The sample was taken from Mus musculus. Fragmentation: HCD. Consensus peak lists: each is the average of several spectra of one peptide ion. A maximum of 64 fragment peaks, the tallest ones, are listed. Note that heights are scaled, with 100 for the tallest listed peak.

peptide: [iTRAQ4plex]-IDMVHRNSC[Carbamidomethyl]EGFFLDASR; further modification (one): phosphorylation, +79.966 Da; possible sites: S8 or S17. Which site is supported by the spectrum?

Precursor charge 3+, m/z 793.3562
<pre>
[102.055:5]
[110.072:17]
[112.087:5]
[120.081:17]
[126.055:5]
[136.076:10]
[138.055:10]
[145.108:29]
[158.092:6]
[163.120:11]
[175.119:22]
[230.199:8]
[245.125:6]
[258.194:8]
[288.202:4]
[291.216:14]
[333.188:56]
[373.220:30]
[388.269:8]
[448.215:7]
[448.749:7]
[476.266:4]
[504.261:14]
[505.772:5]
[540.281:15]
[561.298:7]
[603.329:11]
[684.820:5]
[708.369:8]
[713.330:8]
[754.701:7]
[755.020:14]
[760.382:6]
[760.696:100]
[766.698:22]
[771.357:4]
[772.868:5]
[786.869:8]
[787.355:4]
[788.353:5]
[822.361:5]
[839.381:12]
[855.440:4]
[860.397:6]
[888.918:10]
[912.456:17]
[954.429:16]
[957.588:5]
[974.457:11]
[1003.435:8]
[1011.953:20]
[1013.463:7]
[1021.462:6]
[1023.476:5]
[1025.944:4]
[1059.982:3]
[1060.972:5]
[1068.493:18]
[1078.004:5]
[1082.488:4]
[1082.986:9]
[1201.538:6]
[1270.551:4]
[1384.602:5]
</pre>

S8 is the site: [iTRAQ4plex]-IDMVHRNS[Phospho]C[Carbamidomethyl]EGFFLDASR. For y3 at 333.188, y6 at 708.369 and y8 at 912.456, S8 gives a match and placement on S17 gives none.

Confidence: 0.99
Peak assignments:
102.055	imm. E
110.072	imm. H
112.087	imm. R-NH3
120.081	imm. F
145.108	tag ion
158.092	y1-NH3
175.119	y1
230.199	a1
245.125	y2-NH3
258.194	b1
333.188	y3
373.220	b2
448.215	y4
448.749	b6++
476.266	a3
504.261	b3
505.772	b7++
540.281	b8-H3PO4++
561.298	y5
603.329	b4
684.820	b10-H3PO4++
708.369	y6
713.330	b11-H3PO4++
760.696	prec-H3PO4+++
786.869	b12-H3PO4++
787.355	prec-H2O+++
839.381	y14-H3PO4++
855.440	y7
860.397	b13-H3PO4++
888.918	y15-H3PO4++
912.456	y8
954.429	y16-H3PO4++
974.457	b15-H3PO4++
1003.435	y16++
1011.953	y17-H3PO4++
1201.538	y10
1270.551	y11-H3PO4
1384.602	y12-H3PO4